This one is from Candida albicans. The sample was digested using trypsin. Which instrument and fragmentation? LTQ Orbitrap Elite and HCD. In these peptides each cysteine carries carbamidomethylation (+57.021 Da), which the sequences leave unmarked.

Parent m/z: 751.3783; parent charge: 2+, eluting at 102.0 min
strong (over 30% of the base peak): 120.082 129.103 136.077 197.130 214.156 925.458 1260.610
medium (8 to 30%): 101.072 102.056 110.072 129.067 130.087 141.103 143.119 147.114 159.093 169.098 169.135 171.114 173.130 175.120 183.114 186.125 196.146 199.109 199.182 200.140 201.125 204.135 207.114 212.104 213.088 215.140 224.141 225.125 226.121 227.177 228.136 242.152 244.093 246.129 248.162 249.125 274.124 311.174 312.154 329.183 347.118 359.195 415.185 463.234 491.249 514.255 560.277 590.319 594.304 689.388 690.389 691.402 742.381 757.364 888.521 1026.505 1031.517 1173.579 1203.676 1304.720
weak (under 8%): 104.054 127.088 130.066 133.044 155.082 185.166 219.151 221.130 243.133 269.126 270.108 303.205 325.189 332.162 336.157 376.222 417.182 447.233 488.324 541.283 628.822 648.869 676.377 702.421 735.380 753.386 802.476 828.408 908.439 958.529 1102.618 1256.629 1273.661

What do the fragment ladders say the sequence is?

The neutral mass of the precursor (m/z 751.3783, 2+) is 1500.742 Da.

y series, read from the C-terminus, starting from water plus a proton (19.018):
y1 175.120: +156.102 = R
y ion 447.233: +272.113 = unidentified residues
y ion 594.304: +147.071 = F
y ion 757.364: +163.060 = Y
y ion 828.408: +71.044 = A
y ion 925.458: +97.050 = P
y ion 1026.505: +101.047 = T
y ion 1173.579: +147.074 = F
y ion 1260.610: +87.031 = S
What is left from the last y ion to MH+: 241.14 = possibly L/I + Q

b ladder (N-terminus first), start = proton (1.007):
b2 242.152: +241.145 = possibly L/I + Q
b3 329.183: +87.031 = S

Putting the steps together: [241.145 Da]SFTPAYF[272.113 Da]R. This is not a full sequence.

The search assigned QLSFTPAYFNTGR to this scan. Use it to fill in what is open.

241.145 = QL (calculated 241.143)
272.113 = NTG (calculated 272.112)
Total: 1500.736 Da calculated, 1500.742 Da from the precursor.

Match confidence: almost certain
Fragment annotation:
101.072,a1
120.082,F immonium
136.077,Y immonium
175.120,y1
214.156,a2
224.141,b2-H2O
225.125,b2-NH3
242.152,b2
311.174,b3-H2O
312.154,b3-NH3
329.183,b3
332.162,internal PAY
336.157,internal SFT
447.233,y4
463.234,y8²⁺
560.277,b5-NH3
594.304,y5
742.381,precursor-H2O²⁺
757.364,y6
828.408,y7
908.439,y8-NH3
925.458,y8
1026.505,y9
1173.579,y10
1260.610,y11